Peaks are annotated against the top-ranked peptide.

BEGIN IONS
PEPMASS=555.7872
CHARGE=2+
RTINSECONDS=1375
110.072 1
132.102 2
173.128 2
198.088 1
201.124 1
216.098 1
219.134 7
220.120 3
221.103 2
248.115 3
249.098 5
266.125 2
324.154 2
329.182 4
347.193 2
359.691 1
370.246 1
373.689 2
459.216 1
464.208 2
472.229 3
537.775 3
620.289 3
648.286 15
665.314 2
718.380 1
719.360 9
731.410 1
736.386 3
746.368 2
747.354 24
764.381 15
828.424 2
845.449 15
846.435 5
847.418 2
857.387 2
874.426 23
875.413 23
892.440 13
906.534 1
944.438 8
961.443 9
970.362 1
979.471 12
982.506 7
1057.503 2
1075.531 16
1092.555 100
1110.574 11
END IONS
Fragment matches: {"132.102": "y1 +L", "219.134": "y2 +S", "347.193": "y3 +Q", "731.410": "y6 +REV", "845.449": "y7 +N", "982.506": "y8 +H", "266.125": "b2 +QH", "665.314": "b5 +NRE", "764.381": "b6 +V", "892.440": "b7 +Q", "979.471": "b8 +S", "201.124": "y2-H2O", "329.182": "y3-H2O", "828.424": "y7-NH3", "248.115": "b2-H2O", "249.098": "b2-NH3", "648.286": "b5-NH3", "324.154": "b5-H2O(2+)", "746.368": "b6-H2O", "747.354": "b6-NH3", "373.689": "b6-H2O(2+)", "874.426": "b7-H2O", "875.413": "b7-NH3", "736.386": "a6", "1110.574": "parent", "198.088": "QS-H2O internal", "216.098": "QS internal", "110.072": "imm H"}
Candidate: QHNREVQSL (prob. 99%)
Modified residues: none
Mass error: +1.9 ppm
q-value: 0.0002
Observed mass: 1109.560 Da

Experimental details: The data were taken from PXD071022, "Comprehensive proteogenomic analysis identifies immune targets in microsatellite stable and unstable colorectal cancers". Sample: Homo sapiens. The peptides under study were measured in the absence of a protease digestion step. Note that the instrument was Orbitrap Ascend.